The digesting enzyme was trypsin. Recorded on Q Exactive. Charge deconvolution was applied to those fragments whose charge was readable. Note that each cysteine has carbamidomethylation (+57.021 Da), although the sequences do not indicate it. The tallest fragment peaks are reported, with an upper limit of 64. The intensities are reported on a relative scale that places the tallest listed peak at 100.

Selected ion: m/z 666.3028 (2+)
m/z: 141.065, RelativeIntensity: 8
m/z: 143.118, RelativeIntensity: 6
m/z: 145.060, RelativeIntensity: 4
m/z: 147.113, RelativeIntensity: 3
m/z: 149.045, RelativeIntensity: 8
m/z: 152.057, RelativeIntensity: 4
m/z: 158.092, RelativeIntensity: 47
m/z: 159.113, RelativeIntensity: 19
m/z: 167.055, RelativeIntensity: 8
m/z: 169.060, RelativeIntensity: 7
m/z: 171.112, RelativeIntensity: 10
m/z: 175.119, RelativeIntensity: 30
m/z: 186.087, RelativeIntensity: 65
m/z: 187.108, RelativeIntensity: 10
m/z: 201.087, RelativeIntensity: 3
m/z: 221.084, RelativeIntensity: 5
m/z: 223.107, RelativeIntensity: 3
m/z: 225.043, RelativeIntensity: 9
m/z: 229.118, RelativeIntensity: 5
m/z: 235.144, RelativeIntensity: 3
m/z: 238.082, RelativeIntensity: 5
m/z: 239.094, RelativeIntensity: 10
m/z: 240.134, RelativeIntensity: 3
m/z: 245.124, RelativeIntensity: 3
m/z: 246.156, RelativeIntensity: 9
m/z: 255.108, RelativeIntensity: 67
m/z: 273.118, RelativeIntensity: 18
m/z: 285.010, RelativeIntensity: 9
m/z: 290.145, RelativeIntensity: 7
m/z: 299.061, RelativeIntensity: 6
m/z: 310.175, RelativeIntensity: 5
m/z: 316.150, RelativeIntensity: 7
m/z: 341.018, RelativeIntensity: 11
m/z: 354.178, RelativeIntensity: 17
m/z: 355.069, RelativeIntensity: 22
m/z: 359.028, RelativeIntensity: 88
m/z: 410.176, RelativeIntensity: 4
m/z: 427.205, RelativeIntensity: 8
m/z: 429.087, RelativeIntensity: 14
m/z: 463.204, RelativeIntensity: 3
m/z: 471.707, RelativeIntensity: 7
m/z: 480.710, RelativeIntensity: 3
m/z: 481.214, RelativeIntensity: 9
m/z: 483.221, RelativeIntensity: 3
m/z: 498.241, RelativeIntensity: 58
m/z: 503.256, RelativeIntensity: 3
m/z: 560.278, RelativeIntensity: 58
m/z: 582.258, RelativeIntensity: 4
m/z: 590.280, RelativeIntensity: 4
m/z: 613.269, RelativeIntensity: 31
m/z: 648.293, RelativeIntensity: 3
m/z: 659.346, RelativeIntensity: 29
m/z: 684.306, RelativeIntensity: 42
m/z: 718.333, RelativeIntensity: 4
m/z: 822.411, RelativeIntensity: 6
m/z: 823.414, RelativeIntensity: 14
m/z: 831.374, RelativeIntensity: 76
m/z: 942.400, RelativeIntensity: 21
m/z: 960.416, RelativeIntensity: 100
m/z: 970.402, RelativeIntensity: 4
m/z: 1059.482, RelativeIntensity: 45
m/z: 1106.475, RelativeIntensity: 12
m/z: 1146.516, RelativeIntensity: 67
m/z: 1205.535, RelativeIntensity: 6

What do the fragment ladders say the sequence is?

A precursor at m/z 666.3028 with charge 2+ means a neutral mass of 1330.591 Da.

y-ion series, C-terminus onward, starting at 19.018 (water plus a proton):
y1 175.119: +156.101 = R
y2 290.145: +115.026 = D
y3 427.205: +137.060 = H
y4 498.241: +71.036 = A
y5 613.269: +115.028 = D
y6 684.306: +71.037 = A
y7 831.374: +147.068 = F
y8 960.416: +129.042 = E
y9 1059.482: +99.066 = V
y10 1146.516: +87.034 = S
From the last y ion to the whole peptide (MH+): 185.08 = perhaps A + N, or G + Q (order unknown)

From a start of one proton (1.007), the b ions read from the N-terminal end:
b2 186.087: +185.080 = perhaps A + N, or G + Q (order unknown)
b3 273.118: +87.031 = S
b? 648.293: +375.175 = an unread stretch

The steps fix (185.080 Da)SVEFADAHDR, where a mass stands for residues that they leave open.

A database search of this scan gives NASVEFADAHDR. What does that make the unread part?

NA weighs 185.080, for the gap of 185.080.
The whole peptide comes to 1330.590 Da, against 1330.591 measured.

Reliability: confident, 99%
Ions assigned:
y8 960.42
y7 831.37
b3-H2O 255.11
y10 1146.52
b2 186.09
y4 498.24
a2 158.09
y9 1059.48
y6 684.31
y5 613.27
y1 175.12
y8-H2O 942.40
SV-CO internal 159.11
b3 273.12
b4-H2O 354.18
SV internal 187.11
y4-NH3 481.21
y3 427.21
b2-NH3 169.06
y8-H2O^2 471.71
y2 290.15
SVE internal 316.15
VE internal 229.12
y3-NH3 410.18
y8^2 480.71
b5-H2O 483.22
b6 648.29
a3 245.12